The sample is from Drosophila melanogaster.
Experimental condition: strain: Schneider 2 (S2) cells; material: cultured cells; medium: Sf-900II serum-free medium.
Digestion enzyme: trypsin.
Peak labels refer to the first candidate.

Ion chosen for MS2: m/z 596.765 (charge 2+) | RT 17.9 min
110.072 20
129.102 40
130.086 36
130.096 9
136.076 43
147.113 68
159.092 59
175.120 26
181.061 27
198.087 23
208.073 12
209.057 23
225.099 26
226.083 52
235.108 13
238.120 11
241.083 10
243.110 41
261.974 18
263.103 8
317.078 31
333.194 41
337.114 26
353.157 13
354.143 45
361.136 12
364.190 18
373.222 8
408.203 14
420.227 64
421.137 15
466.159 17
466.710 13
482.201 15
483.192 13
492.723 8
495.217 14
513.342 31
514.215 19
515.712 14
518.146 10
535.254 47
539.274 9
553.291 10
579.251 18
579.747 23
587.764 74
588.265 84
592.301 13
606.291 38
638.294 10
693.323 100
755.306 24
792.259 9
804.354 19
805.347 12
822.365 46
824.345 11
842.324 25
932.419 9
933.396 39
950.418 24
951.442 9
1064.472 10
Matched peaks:
y6 693.323
precursor-H2O²⁺ 13C 588.265
precursor-H2O²⁺ 587.764
y1 147.113
y3 420.227
immonium W 159.092
b2-NH3 226.083
y4 535.254
y7 822.365
b3-NH3 354.143
y2 333.194
b2 243.110
y1-H2O 129.102
y8-NH3 933.396
y5 606.291
y1-NH3 130.086
b2-H2O 225.099
b8-H2O 842.324
y8 950.418
b7-H2O 755.306
y7-H2O 804.354
b4-H2O 482.201
b3-H2O 353.157
y8-H2O²⁺ 466.710
y7-NH3 805.347
int SADS 361.136
y9 1064.472
y8-H2O 932.419
Rank 1: QNQESADSWK
Confidence: almost certain, 99%
Next best: none found
Mods: none | Chemical formula: C49H73N15O20 | Theoretical neutral mass: 1191.5156 Da | Intensity explained: 65% | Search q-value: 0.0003 | Protein match: Eukaryotic translation initiation factor 3 subunit E (eIF3e, O77410) | Protein positions: 424-433 | Protein's organism: Drosophila melanogaster | Neutral mass: 1191.515 Da | Order not shown by the fragments: none